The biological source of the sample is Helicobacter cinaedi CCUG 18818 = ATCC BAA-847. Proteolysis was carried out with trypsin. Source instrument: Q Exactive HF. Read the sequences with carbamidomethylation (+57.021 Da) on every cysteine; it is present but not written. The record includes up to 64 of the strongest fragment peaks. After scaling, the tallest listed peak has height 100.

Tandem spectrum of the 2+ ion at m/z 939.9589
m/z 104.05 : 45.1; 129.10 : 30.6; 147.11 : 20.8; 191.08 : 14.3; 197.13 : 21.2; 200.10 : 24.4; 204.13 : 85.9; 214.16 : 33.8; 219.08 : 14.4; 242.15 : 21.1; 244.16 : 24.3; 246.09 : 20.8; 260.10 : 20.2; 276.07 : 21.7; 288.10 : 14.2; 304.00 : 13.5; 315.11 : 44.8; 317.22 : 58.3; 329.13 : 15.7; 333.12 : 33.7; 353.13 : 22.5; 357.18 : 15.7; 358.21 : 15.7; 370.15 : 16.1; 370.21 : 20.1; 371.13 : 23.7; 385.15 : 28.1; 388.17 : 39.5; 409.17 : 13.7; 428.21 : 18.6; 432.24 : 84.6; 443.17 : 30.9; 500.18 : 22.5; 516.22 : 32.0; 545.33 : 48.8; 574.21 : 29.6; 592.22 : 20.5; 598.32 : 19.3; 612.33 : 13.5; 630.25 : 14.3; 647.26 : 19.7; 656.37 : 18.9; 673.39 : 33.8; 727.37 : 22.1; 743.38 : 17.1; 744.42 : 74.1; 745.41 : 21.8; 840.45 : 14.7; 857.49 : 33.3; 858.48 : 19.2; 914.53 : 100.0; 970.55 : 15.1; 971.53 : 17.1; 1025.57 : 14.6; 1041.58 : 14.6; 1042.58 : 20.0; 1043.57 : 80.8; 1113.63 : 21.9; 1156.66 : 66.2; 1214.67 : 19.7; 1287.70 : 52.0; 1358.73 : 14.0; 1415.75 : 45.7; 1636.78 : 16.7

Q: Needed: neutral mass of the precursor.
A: A neutral mass of 1877.903 Da follows from (m/z − 1.00728) × 2.

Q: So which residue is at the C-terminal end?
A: Lysine, i.e. K.

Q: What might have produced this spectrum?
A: GGMSMGAMLEGLAQIDIGK
Confidence: firm
Next best: none in contention

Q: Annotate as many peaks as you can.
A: Imm-M (104.05) | y1-H2O+ (129.10) | y1+ (147.11) | int MS-CO (191.08) | int AQ (200.10) | y2+ (204.13) | int MS (219.08) | int QI (242.15) | b3+ (246.09) | int MGA (260.10) | b4-H2O+ (315.11) | y3+ (317.22) | b4+ (333.12) | int QID (357.18) | int GLAQ (370.21) | int AQID (428.21) | y4+ (432.24) | y5+ (545.33) | b7-H2O+ (574.21) | b7+ (592.22) | y6-NH3+ (656.37) | y6+ (673.39) | y7+ (744.42) | y8+ (857.49) | y9+ (914.53) | y10-H2O+ (1025.57) | y10+ (1043.57) | y11+ (1156.66) | y12+ (1287.70) | y13+ (1358.73) | y14+ (1415.75)